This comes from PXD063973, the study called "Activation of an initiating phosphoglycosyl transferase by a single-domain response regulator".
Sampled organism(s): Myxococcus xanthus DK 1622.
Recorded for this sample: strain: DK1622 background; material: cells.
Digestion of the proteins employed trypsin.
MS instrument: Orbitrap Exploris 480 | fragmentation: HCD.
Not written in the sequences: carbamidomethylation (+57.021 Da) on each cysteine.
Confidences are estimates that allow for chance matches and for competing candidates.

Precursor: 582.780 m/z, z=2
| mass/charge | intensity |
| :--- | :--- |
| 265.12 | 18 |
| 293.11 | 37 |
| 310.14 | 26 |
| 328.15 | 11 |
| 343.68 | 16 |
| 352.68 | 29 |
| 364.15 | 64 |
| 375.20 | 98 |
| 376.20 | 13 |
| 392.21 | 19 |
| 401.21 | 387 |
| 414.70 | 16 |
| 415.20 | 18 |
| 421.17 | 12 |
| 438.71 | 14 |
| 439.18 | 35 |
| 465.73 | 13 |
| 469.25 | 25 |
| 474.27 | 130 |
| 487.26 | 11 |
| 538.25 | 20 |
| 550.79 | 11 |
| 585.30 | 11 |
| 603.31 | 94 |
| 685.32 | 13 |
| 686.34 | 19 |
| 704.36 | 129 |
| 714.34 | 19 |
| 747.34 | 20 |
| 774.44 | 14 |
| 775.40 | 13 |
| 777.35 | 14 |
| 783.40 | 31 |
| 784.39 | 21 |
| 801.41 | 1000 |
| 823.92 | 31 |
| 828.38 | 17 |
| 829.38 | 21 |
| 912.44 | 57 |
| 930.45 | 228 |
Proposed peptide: AYEPTEVEAR [99%]
Mods: none
Chemical formula: C50H77N13O19
Explained intensity: 87%
Backbone bonds with an ion: 6 of 9
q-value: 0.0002
Protein match: Valine--tRNA ligase (valS, Q1D3Z2)
Position in protein: 10-19
Residues whose order the peaks leave open: A1-Y2, E8-R10
Labelled peaks: 265.12 [internal YE-CO], 293.11 [internal YE], 310.14 [internal EPT-H2O], 328.15 [internal EPT], 343.68 [y6-H2O++], 352.68 [y6++], 364.15 [b3+], 375.20 [y3+], 392.21 [y7-H2O++], 401.21 [y7++], 465.73 [y8++], 474.27 [y4+], 585.30 [y5-H2O+], 603.31 [y5+], 686.34 [y6-H2O+], 704.36 [y6+], 783.40 [y7-H2O+], 801.41 [y7+], 912.44 [y8-H2O+], 930.45 [y8+]